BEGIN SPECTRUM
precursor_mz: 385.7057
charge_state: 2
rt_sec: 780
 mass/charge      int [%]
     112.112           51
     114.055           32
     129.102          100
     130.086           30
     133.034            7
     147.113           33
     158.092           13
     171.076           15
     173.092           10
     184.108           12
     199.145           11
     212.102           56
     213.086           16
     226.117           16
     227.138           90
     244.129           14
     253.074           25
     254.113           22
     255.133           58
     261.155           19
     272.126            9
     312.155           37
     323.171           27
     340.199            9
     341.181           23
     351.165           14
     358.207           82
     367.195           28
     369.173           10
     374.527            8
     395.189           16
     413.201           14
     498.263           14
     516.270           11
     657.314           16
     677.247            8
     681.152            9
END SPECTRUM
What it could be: {"(+26.02)-LDGTPNK": 0.90}
Precursor mass error: -0.2 ppm
Explained intensity: 69%
Bond coverage: 5 of 6
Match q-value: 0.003
Source protein: phosphopyruvate hydratase (DASC09_020680, A0AAV5QIS0)
Protein positions: 97-103
Order taken from the database: L1-D2
Annotation:
| m/z | ion |
|---|---|
| 112.112 | a(1) |
| 129.102 | y(1)-H2O |
| 130.086 | y(1)-NH3 |
| 147.113 | y(1) |
| 184.108 | int. PN-CO |
| 212.102 | int. PN |
| 227.138 | a(2) |
| 244.129 | y(2)-NH3 |
| 255.133 | b(2) |
| 261.155 | y(2) |
| 312.155 | b(3) |
| 340.199 | y(3)-H2O |
| 341.181 | y(3)-NH3 |
| 358.207 | y(3) |
| 395.189 | b(4)-H2O |
| 413.201 | b(4) |
| 498.263 | y(5)-H2O |
| 516.270 | y(5) |

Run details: Sample organism: Saccharomycopsis capsularis. The protein sample was treated with trypsin for digestion. The instrument in this experiment was Q Exactive; ions were fragmented by HCD.